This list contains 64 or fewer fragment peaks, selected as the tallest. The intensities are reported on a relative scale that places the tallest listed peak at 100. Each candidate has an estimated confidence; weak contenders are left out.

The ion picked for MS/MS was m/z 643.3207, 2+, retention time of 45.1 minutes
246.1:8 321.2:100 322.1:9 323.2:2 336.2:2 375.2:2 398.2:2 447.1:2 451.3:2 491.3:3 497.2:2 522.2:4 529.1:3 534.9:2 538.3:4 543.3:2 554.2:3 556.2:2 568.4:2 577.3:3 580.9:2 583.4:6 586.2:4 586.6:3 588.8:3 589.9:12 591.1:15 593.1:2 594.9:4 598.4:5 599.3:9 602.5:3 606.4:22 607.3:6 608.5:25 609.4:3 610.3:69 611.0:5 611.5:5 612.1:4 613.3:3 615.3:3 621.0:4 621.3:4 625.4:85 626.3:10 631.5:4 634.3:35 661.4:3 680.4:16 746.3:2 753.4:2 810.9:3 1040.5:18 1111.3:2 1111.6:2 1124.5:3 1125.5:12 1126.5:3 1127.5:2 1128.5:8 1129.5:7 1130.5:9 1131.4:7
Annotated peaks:
| m/z | ion |
|---|---|
| 246.1 | y2 +AR |
| 375.2 | y3 +E |
| 680.4 | y6 +FTG |
| 491.3 | b2 +[TMTpro]-GE |
| 606.4 | b3 +D |
| 753.4 | b4 +F |
| 1040.5 | b7 +TGE |
| 1111.6 | b8 +A |
| 634.3 | precursor-H2O 2+ |
| 607.3 | b3 isotope |
Assignment: [TMTpro]-GEDFTGEAR (confidence 0.90)
Molecular formula: C48[13C]7H85N13[15N]2O20 | Calculated monoisotopic mass: 1284.6271 Da | Matched intensity: 19% | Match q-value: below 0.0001 | Measured neutral mass: 1284.627 Da | Residues the ladder does not order: G1-E2, T5-G6

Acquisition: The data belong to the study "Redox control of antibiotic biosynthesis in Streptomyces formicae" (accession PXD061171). Species of origin: Streptomyces formicae. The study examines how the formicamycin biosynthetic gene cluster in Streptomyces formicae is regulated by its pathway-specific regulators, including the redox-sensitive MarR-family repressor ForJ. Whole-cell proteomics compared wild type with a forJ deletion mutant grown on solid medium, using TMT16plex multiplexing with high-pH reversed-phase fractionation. The digest was prepared with trypsin. Mass spectrometer: Orbitrap Eclipse. Fragmentation method: CID. MS2 resolution: low (0.5 m/z tolerance).